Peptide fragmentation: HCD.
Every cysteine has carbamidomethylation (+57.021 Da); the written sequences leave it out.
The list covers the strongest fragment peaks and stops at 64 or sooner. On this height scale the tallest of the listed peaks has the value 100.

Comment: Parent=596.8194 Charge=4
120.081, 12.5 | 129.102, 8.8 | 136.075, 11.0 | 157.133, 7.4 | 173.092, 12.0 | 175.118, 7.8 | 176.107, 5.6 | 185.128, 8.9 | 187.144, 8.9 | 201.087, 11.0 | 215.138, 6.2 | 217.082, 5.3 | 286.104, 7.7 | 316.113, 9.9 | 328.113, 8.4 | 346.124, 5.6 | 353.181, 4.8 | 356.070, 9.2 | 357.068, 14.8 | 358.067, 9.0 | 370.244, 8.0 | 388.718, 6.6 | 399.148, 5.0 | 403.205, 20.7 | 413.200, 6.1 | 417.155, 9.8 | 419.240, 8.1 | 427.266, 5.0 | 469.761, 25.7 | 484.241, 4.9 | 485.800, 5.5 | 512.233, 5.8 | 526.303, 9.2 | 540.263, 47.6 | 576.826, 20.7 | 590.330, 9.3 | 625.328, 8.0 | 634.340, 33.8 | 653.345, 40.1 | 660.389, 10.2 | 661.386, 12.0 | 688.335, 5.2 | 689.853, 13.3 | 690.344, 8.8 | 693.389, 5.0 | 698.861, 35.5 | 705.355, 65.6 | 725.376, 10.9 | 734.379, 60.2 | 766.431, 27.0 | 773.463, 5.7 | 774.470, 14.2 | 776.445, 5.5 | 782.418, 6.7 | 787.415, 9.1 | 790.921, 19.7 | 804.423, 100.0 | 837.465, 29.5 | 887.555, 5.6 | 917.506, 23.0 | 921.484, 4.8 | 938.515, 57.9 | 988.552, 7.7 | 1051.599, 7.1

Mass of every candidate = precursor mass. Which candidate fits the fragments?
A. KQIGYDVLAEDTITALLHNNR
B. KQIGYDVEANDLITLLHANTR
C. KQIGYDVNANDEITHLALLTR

A = KQIGYDVLAEDTITALLHNNR. Tally of matched b and y ions: 24 for A, 9 for B and 9 for C.

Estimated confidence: confident, 99%
Explained peaks: 804.423 is b(7), 705.355 is b(6), 734.379 is y(13)^2+, 938.515 is y(8), 540.263 is y(4), 653.345 is y(5), 698.861 is y(12)^2+, 634.340 is y(11)^2+, 837.465 is y(7), 766.431 is y(6), 469.761 is y(8)^2+, 917.506 is b(8), 576.826 is y(10)^2+, 403.205 is y(3), 790.921 is y(14)^2+, 689.853 is y(12)-H2O^2+, 120.081 is b(2)-H2O^2+, 173.092 is int(TA), 136.075 is immonium Y, 201.087 is int(AE), 725.376 is y(13)-H2O^2+, 316.113 is int(AED), 590.330 is b(5), 526.303 is y(9)^2+, 185.128 is int(LA), 187.144 is int(TI-CO), 690.344 is y(12)-NH3^2+, 328.113 is int(EDT-H2O), 419.240 is y(7)^2+, 370.244 is b(3), 175.118 is y(1), 988.552 is b(9), 157.133 is int(LA-CO), 1051.599 is y(9), 215.138 is int(TI), 346.124 is int(EDT), 217.082 is int(DT), 688.335 is b(6)-NH3, 427.266 is b(4), 921.484 is y(8)-NH3, 353.181 is b(6)^2+